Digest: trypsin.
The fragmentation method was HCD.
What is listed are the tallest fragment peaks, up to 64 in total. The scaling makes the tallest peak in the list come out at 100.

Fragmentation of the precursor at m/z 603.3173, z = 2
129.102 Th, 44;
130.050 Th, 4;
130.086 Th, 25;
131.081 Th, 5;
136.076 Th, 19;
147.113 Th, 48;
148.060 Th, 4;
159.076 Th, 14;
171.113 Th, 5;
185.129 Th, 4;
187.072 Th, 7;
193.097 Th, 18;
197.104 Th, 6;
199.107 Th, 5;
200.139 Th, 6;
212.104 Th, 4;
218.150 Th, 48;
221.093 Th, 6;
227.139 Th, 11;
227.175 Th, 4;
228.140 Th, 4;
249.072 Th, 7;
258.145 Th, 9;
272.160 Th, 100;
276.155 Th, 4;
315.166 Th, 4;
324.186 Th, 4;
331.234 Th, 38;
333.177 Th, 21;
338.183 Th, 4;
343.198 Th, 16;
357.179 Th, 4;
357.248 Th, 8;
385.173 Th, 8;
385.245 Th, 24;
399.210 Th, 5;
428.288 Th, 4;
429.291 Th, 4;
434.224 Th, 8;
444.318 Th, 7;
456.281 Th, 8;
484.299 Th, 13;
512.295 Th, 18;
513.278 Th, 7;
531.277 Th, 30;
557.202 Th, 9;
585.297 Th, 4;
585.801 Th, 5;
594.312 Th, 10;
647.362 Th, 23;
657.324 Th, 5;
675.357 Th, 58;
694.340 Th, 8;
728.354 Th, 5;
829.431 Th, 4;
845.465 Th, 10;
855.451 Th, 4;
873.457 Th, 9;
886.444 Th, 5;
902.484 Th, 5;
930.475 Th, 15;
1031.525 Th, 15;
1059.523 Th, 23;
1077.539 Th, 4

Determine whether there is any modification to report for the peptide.
No reportable modification.

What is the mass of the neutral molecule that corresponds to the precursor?
That works out to 1204.620 Da: (m/z − 1.00728) × 2.

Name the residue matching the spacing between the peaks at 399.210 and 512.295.
Between the peaks lies a gap of 113.085, matching leucine or isoleucine (L/I), for which the residue mass is 113.084.

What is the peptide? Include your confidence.
GRGQIYPTGEK - 99%

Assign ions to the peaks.
b6 675.357, y1 147.113, y1-H2O 129.102, y5 531.277, y1-NH3 130.086, a6 647.362, b10 1059.523, y3 333.177, imm Y 136.076, b5 512.295, a10 1031.525, b9 930.475, a5 484.299, p-H2O(2+) 594.312, a8 845.465, y2-H2O 258.145, b8 873.457, internal-PTGE 385.173, y6 694.340, y4 434.224, b2-NH3 197.104, a9 902.484, b4 399.210, y2 276.155, b8-H2O 855.451, y3-H2O 315.166, b6(2+) 338.183

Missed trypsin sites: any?
Yes; the enzyme missed 1, after R2.

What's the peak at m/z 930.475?
m/z 930.475 is due to b9, that is, the first 9 residues (GRGQIYPTG), charge 1+.

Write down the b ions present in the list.
b4, b5, b6, b8, b9 and b10.